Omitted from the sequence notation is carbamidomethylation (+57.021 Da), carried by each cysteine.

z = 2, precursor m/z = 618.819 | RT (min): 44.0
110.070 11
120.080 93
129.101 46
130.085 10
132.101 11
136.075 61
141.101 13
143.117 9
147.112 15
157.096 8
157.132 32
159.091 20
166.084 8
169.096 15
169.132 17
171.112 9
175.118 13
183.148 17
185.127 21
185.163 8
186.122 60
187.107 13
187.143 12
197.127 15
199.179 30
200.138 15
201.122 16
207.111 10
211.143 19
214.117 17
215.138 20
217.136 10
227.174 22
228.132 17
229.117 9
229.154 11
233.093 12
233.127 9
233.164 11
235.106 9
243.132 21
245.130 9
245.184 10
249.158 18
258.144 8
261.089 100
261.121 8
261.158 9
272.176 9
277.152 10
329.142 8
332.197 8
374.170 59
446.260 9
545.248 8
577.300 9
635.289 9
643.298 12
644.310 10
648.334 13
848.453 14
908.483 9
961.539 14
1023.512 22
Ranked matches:
1. NVDFLAMGIEK (90%)
PTMs: none | Theoretical neutral mass: 1235.6220 Da
Annotation: 120.080 is Imm-F, 129.101 is y1-18, 130.085 is y1-17, 147.112 is y1, 186.122 is a2, 214.117 is b2, 258.144 is y2-18, 329.142 is b3, 332.197 is internal FLA, 446.260 is y4, 577.300 is y5, 643.298 is b6-17, 648.334 is y6, 908.483 is y8, 1023.512 is y9

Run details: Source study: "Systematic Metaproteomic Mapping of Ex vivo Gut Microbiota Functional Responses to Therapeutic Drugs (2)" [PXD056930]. Recorded for this sample: organism: human gut metagenome; material: feces (ex vivo cultured gut microbiota). Proteolytic enzyme: trypsin. Setup: Orbitrap Exploris 480, HCD.